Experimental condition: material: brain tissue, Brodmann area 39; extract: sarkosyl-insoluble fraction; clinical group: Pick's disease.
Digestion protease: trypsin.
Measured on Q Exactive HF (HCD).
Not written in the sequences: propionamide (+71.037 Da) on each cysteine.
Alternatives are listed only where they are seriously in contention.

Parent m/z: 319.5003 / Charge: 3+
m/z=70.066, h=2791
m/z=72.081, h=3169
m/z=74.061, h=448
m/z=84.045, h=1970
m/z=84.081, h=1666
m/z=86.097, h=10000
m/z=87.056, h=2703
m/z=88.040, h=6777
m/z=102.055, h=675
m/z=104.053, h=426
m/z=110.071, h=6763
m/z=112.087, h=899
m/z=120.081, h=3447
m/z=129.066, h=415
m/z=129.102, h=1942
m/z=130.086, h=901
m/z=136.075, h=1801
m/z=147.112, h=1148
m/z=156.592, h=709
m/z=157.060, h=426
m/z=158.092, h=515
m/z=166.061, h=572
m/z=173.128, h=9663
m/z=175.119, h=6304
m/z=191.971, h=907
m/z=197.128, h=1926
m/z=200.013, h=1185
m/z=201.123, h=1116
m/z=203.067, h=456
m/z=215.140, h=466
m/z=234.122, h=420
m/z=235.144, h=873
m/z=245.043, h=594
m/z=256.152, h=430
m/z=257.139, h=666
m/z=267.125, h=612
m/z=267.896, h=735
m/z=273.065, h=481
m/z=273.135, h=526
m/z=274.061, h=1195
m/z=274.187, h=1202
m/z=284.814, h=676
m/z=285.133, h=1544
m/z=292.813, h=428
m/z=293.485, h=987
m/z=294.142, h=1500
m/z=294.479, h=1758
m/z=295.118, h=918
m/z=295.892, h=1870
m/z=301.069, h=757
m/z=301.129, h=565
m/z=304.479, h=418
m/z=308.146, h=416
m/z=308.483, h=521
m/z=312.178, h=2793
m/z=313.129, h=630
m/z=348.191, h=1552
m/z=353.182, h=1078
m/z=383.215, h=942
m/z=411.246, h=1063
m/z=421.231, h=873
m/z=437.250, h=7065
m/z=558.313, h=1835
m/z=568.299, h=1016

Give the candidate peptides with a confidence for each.
NFHFVHR (99%)

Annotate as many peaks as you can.
72.08 immonium V, 87.06 a1, 110.07 immonium H, 112.09 immonium R-NH3, 120.08 immonium F, 156.59 y2++, 158.09 y1-NH3, 175.12 y1, 234.12 a2, 312.18 y2, 348.19 y5++, 411.25 y3, 558.31 y4

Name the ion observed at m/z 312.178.
m/z 312.178 is identified as y2, representing the last 2 residues (HR), charge 1+.